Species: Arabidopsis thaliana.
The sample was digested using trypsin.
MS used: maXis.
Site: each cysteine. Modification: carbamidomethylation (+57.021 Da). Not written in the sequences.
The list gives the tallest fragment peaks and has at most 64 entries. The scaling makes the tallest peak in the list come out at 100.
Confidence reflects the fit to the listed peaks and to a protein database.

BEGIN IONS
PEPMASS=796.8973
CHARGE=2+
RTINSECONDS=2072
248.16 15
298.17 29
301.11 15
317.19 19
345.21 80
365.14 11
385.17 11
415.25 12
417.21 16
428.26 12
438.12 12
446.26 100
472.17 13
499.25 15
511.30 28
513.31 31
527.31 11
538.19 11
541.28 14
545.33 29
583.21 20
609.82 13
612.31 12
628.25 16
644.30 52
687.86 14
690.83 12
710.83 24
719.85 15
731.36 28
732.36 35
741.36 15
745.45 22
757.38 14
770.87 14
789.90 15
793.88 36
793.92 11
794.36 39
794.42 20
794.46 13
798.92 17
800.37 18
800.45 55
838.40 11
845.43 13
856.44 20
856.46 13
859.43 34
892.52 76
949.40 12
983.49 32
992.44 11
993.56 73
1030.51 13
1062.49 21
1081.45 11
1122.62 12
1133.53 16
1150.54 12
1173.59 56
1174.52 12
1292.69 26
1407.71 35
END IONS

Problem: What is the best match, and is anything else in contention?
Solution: NADGNQTFTVVTPTK
Est. probability: 99%

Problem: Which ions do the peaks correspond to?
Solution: 248.16 -> y2; 298.17 -> int VTP; 301.11 -> b3; 345.21 -> y3; 428.26 -> y4-H2O; 446.26 -> y4; 472.17 -> b5; 545.33 -> y5; 583.21 -> b6-NH3; 609.82 -> y11-NH3++; 731.36 -> y14-NH3++; 745.45 -> y7; 892.52 -> y8; 949.40 -> b9; 993.56 -> y9; 1292.69 -> y12; 1407.71 -> y13

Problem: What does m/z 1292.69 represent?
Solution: Ion y12 is the peak at m/z 1292.69: the last 12 residues (GNQTFTVVTPTK), charge 1+.